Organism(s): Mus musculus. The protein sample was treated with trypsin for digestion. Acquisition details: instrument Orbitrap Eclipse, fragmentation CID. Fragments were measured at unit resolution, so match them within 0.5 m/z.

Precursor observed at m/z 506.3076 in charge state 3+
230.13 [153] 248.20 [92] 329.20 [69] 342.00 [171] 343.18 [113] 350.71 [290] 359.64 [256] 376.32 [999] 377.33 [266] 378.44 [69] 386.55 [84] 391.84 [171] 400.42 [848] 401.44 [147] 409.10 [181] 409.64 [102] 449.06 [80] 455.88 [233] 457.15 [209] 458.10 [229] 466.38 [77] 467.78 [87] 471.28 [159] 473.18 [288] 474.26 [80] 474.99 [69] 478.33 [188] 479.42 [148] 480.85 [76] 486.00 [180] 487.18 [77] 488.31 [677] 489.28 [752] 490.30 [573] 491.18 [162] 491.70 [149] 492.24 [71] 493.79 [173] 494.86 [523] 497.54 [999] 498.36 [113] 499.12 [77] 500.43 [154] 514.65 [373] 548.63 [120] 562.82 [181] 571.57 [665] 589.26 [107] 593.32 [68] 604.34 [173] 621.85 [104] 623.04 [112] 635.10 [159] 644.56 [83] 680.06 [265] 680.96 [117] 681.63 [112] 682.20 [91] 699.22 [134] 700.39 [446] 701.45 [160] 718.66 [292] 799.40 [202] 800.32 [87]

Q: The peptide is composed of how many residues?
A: Peptide length = 9 residues.

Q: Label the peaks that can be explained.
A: y1 376.32 | b5++ 400.42 | y2 489.28 | b8++ 571.57 | b4 700.39 | b7++ 514.65 | b4++ or y4-H2O++ 350.71 | y6++ 473.18 | y1 M+1 377.33 | y4++ 359.64 | b6++ 457.15 | b5 799.40 | y3 604.34 | b4 M+1 701.45 | b2 or y2-H2O 471.28 | precursor-H2O+++ 500.43 | b5 M+1 800.32

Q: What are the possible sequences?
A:
- (+229.16)-LQTQVNDLK(+229.16) (confidence 0.99)

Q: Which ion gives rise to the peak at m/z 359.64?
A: Identity of m/z 359.64: y4++ - the last 4 residues (NDLK), charge 2+.